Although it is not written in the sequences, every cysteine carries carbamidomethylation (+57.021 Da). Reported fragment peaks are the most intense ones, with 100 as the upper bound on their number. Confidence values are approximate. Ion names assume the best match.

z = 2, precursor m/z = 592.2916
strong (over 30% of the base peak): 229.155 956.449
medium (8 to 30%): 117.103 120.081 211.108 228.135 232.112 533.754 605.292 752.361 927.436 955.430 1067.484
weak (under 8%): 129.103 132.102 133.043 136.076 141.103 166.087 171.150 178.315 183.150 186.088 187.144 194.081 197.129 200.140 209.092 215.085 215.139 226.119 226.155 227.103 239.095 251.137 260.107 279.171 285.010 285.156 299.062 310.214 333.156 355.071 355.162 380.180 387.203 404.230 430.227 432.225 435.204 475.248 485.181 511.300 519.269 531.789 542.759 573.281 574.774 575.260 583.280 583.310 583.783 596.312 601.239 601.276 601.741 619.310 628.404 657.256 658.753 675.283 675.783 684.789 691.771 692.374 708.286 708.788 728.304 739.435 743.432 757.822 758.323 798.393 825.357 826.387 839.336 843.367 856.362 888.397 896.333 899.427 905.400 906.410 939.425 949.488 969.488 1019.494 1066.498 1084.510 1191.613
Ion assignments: 132.102 -> y1 +L, 229.155 -> y2 +P, 380.180 -> y3 +E[+21.9819], 605.292 -> y5 +PQ, 752.361 -> y6 +F, 899.427 -> y7 +F, 956.449 -> y8 +G, 1084.510 -> y9 +Q, 228.135 -> b2 +VQ, 285.156 -> b3 +G, 432.225 -> b4 +F, 955.430 -> b8, 939.425 -> y8-NH3, 1066.498 -> y9-H2O, 1067.484 -> y9-NH3, 211.108 -> b2-NH3, 200.140 -> a2, 404.230 -> a4, 927.436 -> a8, 583.783 -> prec-NH3^2, 186.088 -> internal QG, 226.119 -> internal PQ, 333.156 -> internal QGF, 120.081 -> immonium F
Best hit: VQGFFPQEPL plus a sodium ion in place of a proton (+21.982 Da), site not determined (fairly high, 90%)

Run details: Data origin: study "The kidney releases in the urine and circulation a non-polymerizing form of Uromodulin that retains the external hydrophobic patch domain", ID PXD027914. Sample source (organism): Homo sapiens. Conditions of this sample: method: Orbitrap Fusion Lumos, chymotrypsin digest, EThcD. The proteins underwent chymotrypsin digestion. Fragmentation technique: HCD.